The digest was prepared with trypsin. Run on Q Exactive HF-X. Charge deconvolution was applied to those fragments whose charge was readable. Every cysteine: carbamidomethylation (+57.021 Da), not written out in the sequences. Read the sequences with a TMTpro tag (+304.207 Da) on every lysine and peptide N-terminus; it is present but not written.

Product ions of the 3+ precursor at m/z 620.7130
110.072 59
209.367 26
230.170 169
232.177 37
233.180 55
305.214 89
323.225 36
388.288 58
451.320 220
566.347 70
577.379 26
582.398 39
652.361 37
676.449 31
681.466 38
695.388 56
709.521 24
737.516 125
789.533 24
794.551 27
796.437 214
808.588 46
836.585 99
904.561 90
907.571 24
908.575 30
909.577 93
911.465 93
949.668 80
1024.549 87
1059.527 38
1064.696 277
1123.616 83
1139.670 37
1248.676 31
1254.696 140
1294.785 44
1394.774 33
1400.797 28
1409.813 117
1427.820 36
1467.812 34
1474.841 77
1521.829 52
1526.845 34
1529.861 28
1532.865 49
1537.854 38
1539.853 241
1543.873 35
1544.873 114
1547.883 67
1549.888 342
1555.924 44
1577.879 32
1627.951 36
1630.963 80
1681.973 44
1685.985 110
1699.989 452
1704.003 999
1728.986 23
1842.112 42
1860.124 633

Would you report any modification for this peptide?
The answer is no.

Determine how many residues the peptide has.
The peptide has 8 residues.

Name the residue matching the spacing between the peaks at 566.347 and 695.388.
Observed difference: 129.041. Matching residue: glutamate (E). Residue mass: 129.043.

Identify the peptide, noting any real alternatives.
1. KVLDTEDK - 0.99

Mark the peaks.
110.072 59 ?
209.367 26 ?
230.170 169 ?
232.177 37 ?
233.180 55 ?
305.214 89 tag ion
323.225 36 ?
388.288 58 ?
451.320 220 y_1
566.347 70 y_2
577.379 26 ?
582.398 39 ?
652.361 37 ?
676.449 31 ?
681.466 38 ?
695.388 56 y_3
709.521 24 a_1
737.516 125 b_1
789.533 24 ?
794.551 27 ?
796.437 214 y_4
808.588 46 a_2
836.585 99 b_2
904.561 90 ?
907.571 24 ?
908.575 30 ?
909.577 93 ?
911.465 93 y_5
949.668 80 b_3
1024.549 87 y_6
1059.527 38 ?
1064.696 277 b_4
1123.616 83 y_7
1139.670 37 ?
1248.676 31 ?
1254.696 140 ?
1294.785 44 b_6
1394.774 33 ?
1400.797 28 ?
1409.813 117 b_7
1427.820 36 ?
1467.812 34 ?
1474.841 77 ?
1521.829 52 ?
1526.845 34 ?
1529.861 28 ?
1532.865 49 ?
1537.854 38 ?
1539.853 241 ?
1543.873 35 ?
1544.873 114 ?
1547.883 67 ?
1549.888 342 ?
1555.924 44 ?
1577.879 32 ?
1627.951 36 ?
1630.963 80 ?
1681.973 44 ?
1685.985 110 ?
1699.989 452 ?
1704.003 999 ?
1728.986 23 ?
1842.112 42 ?
1860.124 633 parent